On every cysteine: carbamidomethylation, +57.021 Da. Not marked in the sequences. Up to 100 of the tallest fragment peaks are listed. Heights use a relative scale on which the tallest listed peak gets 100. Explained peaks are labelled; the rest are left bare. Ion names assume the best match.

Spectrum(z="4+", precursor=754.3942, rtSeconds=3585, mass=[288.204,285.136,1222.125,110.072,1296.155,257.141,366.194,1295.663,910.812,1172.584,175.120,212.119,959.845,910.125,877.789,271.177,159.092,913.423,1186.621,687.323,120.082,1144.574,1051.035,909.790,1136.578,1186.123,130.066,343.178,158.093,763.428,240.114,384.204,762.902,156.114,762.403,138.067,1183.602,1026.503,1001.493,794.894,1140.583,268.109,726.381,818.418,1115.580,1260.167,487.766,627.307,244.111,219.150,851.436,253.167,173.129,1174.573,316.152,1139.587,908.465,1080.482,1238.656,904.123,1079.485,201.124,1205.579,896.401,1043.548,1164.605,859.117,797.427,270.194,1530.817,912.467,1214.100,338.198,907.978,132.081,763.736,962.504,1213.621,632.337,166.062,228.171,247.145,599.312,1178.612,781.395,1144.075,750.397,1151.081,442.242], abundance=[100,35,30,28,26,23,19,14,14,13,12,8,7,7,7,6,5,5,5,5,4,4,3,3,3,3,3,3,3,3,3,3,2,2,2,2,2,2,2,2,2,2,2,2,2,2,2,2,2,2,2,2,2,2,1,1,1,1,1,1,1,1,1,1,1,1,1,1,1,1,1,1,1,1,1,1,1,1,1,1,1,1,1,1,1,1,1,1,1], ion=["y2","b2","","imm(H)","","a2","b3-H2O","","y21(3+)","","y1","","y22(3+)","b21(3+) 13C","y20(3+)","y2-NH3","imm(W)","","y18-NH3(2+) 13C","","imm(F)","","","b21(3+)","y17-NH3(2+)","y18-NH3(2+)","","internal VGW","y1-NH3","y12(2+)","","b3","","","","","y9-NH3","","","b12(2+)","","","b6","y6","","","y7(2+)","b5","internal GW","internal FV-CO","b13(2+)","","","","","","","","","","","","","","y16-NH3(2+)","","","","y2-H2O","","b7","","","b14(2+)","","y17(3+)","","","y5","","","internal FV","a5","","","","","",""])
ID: HFVGWVWYEREVILPERWTQDLR
Probability correct: 99%
PTMs: none; Molecular formula: C143H204N38O35; Calculated mass: 3013.5351 Da; Mass error: +4.2 ppm; Bond coverage: 15 of 22; Protein match: Beta-glucuronidase (GUSB, P08236); Residues: 94-116; Taxon: Homo sapiens; Observed mass: 3013.548 Da; Order not shown by the fragments: G4-W5, Y8-E11, P15-E16, T19-D21

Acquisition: The specimen is from Homo sapiens. Enzymatic digestion was performed using trypsin. Tandem mass spectra were obtained by HCD.